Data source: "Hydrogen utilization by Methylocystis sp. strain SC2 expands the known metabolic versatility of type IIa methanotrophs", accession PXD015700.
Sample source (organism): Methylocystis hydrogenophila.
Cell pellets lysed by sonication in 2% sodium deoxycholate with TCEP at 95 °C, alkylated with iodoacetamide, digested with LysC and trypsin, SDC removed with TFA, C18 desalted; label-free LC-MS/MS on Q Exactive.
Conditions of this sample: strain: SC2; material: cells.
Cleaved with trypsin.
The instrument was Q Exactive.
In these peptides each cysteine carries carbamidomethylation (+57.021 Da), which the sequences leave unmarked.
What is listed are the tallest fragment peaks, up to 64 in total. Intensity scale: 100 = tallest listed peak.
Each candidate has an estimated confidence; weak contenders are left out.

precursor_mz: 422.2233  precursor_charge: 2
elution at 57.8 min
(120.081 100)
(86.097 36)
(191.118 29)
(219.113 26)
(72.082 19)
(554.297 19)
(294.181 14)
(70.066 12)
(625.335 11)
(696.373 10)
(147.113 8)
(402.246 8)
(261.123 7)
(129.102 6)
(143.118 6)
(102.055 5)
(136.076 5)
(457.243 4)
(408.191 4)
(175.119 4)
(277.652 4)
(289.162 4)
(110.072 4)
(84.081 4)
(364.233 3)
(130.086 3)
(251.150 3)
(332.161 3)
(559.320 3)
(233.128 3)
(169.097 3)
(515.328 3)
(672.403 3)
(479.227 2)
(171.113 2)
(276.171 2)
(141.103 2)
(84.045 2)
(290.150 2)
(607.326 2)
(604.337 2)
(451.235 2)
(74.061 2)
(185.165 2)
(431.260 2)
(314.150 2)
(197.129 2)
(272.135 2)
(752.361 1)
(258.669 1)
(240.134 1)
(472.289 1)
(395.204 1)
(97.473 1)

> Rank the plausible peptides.
FAAPYFK
Certainty: 0.99

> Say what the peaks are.
120.081 -> immonium F, 191.118 -> a2, 219.113 -> b2, 554.297 -> y4, 294.181 -> y2, 70.066 -> immonium P, 625.335 -> y5, 696.373 -> y6, 147.113 -> y1, 261.123 -> internal PY, 129.102 -> y1-18, 136.076 -> immonium Y, 457.243 -> y3, 408.191 -> internal PYF, 277.652 -> y4^2+, 84.081 -> immonium K-17, 130.086 -> y1-17, 332.161 -> internal APY, 233.128 -> internal PY-28, 169.097 -> internal AP, 479.227 -> internal APYF, 276.171 -> y2-18, 141.103 -> internal AP-28, 290.150 -> b3, 240.134 -> internal AAP

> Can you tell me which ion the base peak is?
Assignment for m/z 120.081: immonium F, i.e. the immonium ion of phenylalanine.